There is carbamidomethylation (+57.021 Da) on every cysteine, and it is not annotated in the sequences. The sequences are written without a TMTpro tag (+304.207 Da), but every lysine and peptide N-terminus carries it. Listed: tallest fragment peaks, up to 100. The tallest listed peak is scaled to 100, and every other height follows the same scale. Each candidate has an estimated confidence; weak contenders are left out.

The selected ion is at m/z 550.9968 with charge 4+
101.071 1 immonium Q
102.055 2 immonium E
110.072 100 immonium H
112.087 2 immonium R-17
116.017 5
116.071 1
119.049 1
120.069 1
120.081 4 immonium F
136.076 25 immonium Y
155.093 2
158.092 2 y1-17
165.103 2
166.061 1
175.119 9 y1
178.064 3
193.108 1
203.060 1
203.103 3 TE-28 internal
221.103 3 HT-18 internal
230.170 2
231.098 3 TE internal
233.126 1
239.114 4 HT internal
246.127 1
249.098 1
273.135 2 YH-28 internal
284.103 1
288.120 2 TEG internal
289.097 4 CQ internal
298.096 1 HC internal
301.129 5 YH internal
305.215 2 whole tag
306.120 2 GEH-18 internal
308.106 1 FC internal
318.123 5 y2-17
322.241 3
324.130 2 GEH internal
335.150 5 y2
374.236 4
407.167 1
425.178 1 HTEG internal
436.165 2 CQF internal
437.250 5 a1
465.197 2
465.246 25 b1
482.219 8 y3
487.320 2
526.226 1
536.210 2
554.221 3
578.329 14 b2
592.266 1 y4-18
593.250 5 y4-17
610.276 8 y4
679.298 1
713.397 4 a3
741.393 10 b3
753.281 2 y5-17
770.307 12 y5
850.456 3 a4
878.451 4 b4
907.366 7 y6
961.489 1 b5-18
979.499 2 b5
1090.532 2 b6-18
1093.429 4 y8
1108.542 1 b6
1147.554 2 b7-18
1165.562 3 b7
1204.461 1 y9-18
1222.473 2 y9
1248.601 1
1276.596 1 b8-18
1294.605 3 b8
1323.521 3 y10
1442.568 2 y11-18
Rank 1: CLYHTEGEHCQFCR (99%)
Monoisotopic mass: 2199.9573 Da
Error: +0.4 ppm
Matched intensity: 88%
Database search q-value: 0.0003
Protein: Laminin subunit beta-1 (LAMB1, P07942)
Position in protein: 1000-1013
Measured neutral mass: 2199.958 Da

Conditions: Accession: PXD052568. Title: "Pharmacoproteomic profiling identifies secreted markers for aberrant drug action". Source species: Homo sapiens. Protease: trypsin.